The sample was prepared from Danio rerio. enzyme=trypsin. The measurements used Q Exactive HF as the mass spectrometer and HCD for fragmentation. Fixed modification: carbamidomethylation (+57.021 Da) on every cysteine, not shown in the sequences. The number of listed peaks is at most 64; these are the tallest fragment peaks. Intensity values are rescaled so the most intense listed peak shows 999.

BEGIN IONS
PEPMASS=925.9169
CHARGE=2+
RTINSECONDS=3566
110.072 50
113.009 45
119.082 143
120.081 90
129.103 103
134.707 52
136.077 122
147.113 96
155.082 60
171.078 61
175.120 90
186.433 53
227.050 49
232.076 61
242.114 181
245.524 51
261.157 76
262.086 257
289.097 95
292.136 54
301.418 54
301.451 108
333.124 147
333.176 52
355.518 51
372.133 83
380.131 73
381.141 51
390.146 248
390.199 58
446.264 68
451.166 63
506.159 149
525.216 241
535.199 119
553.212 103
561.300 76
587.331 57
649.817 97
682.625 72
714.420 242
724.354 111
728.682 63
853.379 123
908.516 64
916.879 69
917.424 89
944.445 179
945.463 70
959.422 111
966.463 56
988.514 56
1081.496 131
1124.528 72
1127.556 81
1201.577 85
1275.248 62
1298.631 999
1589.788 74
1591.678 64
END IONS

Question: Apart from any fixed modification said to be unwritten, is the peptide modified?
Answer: No reportable modification.

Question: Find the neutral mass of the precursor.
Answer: By the relation M = (m/z − 1.00728) × 2, M is 1849.819 Da.

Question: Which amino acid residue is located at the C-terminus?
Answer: Lysine (K)

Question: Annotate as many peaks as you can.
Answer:
147.113 y1 +K
333.176 y3 +DA
446.264 y4 +I
724.354 y6 +YD
944.445 y8 +GY
1201.577 y11 +GSL
1298.631 y12 +P
649.817 y12++
262.086 b2 +TC
333.124 b3 +A
390.146 b4 +G
553.212 b5 +Y
129.103 y1-H2O
372.133 b4-H2O
535.199 b5-H2O
525.216 a5
155.082 internal PG
232.076 internal CA
242.114 internal PGS
289.097 internal CAG
136.077 imm(Y)

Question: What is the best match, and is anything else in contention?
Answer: {"TCAGYPGSLGYYDIDAK": 0.99}

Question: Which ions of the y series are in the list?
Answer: y1, y3, y4, y6, y8, y11 and y12.

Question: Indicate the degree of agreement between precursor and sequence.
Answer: The m/z should be 925.9169 in theory, so the error is 0.0 ppm.